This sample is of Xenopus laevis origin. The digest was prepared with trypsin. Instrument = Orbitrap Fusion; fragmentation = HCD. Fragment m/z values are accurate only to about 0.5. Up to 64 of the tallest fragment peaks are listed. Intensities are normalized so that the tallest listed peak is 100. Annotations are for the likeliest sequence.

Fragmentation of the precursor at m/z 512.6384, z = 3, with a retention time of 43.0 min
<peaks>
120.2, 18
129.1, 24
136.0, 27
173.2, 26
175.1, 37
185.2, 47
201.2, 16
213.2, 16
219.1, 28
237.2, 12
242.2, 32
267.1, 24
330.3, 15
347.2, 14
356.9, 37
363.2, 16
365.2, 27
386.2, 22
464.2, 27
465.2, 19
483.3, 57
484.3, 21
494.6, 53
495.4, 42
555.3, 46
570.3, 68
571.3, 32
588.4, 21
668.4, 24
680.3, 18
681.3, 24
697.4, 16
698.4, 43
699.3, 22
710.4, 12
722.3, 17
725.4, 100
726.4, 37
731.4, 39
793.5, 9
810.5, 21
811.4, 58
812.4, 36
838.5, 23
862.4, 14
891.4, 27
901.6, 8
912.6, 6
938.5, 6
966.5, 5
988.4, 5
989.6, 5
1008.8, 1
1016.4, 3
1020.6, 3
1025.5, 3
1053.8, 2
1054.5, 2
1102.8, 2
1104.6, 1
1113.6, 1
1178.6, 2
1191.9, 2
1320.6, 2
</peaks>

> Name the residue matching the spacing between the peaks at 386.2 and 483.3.
The residue mass of proline (P) is 97.1, which matches the gap of 97.1.

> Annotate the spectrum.
b7	725.4
y5	570.3
y7	811.4
y4	483.3
b5	555.3
y6	698.4
b7 iso1	726.4
y1	175.1
y7 iso1	812.4
a2	242.2
y5 iso1	571.3
b2 2+ or y2-H2O 2+	136.0
a1	129.1
y6-NH3 or b13 2+	681.3
b6	668.4
b8	838.5
y3	386.2
y6 iso1	699.3
y4 iso1	484.3
y6-H2O	680.3
b7 2+	363.2
b9	966.5
y11-NH3	1178.6

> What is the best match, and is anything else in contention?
{"RLATLLGLQSPPNR": 0.99}

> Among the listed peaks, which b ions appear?
b5, b6, b7, b8 and b9.

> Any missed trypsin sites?
1, located after R1.